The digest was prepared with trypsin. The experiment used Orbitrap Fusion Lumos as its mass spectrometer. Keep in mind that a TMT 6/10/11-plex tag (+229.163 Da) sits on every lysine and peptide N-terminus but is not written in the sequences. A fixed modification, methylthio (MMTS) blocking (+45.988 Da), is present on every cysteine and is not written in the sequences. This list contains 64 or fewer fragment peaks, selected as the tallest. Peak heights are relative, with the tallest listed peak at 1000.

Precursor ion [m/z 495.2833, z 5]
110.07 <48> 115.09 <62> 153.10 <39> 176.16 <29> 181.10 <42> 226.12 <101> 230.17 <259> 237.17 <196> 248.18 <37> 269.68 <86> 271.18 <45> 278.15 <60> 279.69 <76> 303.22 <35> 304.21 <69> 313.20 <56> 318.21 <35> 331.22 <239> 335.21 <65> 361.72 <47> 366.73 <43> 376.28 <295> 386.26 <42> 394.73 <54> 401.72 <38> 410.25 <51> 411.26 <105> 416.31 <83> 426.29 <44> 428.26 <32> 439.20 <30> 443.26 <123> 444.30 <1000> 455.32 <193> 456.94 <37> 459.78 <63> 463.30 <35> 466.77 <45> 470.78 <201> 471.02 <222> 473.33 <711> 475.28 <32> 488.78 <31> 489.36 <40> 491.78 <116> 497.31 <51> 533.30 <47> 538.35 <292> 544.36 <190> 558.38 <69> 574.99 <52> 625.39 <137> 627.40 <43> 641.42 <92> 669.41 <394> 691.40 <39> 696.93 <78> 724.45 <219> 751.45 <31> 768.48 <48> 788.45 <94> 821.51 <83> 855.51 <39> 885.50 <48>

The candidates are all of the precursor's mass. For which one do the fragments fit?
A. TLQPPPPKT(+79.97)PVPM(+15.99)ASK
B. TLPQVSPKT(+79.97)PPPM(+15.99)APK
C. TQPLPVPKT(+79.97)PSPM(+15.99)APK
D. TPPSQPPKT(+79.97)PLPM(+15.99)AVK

(B)

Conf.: probable, 95%
Interpreted peaks:
  226.12 int PQ
  230.17 cleaved tag
  237.17 y2(2+)
  303.22 a1
  331.22 b1
  376.28 y1
  394.73 y5(2+)
  411.26 y6-64(2+)
  416.31 a2
  426.29 b2-18
  439.20 int PPPM(+15.99)
  443.26 y6(2+)
  444.30 b2
  455.32 y2-18
  459.78 y7-64(2+)
  473.33 y2
  491.78 y7(2+)
  533.30 y8-98(2+)
  544.36 y3
  627.40 y4-64
  641.42 a4
  669.41 b4
  691.40 y4
  696.93 b9-98(2+)
  724.45 y5-64
  751.45 b5-17
  768.48 b5
  788.45 y5
  821.51 y6-64
  855.51 b6
  885.50 y6